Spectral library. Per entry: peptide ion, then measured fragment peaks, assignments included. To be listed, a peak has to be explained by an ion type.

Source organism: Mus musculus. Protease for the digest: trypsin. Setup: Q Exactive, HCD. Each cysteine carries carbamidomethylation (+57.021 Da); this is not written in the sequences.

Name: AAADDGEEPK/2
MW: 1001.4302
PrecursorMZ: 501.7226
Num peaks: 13
70.066 94 Imm-P
84.045 15 Imm-E-H2O
84.081 50 Imm-K-NH3
88.040 16 Imm-D
102.055 16 Imm-E
115.087 87 a2
129.102 50 y1-H2O
130.086 18 y1-NH3
143.081 100 b2
147.113 30 y1
244.165 39 y2
674.294 22 y6
789.326 32 y7
Confidence: 0.99